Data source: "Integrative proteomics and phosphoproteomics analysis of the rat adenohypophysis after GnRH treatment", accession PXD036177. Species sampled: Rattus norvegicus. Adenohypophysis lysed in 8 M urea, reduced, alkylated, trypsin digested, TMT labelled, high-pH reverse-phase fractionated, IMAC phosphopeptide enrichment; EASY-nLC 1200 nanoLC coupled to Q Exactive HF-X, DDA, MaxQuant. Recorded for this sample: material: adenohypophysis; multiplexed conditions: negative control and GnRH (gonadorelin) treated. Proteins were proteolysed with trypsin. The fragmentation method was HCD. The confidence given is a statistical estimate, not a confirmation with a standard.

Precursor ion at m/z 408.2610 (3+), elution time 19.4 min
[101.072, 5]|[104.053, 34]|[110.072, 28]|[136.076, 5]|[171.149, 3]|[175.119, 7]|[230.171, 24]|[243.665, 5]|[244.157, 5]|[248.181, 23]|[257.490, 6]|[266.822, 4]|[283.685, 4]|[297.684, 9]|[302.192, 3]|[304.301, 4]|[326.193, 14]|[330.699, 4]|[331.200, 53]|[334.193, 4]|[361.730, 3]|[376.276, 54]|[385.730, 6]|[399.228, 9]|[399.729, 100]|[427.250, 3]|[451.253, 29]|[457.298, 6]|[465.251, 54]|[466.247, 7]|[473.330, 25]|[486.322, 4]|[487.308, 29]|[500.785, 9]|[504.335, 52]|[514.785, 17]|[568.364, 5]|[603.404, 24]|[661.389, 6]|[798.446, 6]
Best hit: (+229.16)-NIHGVPK(+229.16) - 0.98
Precursor error: +1.0 ppm | Matched intensity: 23% | Bonds covered: 5 of 6 | Neutral mass: 1221.761 Da | Stretches of unproven order: N1-I2
Peak annotations:
imm. H 110.07
tag ion 230.17
b3²⁺ 297.68
b4²⁺ 326.19
y1 376.28
b2 457.30
y2 473.33